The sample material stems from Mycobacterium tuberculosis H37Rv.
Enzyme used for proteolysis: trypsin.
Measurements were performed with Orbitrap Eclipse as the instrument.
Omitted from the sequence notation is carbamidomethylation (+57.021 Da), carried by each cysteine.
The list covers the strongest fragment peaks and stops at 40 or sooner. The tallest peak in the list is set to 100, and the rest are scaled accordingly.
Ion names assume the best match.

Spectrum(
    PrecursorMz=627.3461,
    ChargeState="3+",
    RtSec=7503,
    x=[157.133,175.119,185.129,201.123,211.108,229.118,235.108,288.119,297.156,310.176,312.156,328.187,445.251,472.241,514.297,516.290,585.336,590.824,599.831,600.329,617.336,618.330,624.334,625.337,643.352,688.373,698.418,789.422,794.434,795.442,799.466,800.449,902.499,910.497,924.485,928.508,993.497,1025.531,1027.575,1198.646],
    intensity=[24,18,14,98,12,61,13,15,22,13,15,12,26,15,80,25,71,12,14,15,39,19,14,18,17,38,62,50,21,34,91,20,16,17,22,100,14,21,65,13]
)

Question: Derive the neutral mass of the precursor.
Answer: 1879.016 Da; that is (m/z − 1.00728) times 3.

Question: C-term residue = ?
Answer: Arginine, symbol R.

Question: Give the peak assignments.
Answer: 175.119 y1 +R | 445.251 y4 +AAQ | 516.290 y5 +A | 617.336 y6 +T | 688.373 y7 +A | 789.422 y8 +T | 902.499 y9 +L | 1198.646 y12 +PAQ | 599.831 y12++ | 185.129 b2 +AL | 472.241 b5 +TGE | 590.824 y12-H2O++ | 157.133 a2 | 288.119 int. TGE | 297.156 int. PAQ | 600.329 y12++ iso1

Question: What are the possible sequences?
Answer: ALTGEPLPAQLTATAAAQR
How sure: almost certain

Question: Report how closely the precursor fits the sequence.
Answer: The calculated m/z equals 627.3461; accordingly, the error equals +0.1 ppm.

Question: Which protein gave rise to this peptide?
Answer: Uncharacterized protein Rv1148c (Rv1148c, P9WM55), residues 104 to 122 (shared; other genes: 1).

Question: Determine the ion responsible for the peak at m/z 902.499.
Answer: That peak, m/z 902.499, is y9: the last 9 residues (LTATAAAQR), charge 1+.

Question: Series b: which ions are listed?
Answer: b2 and b5.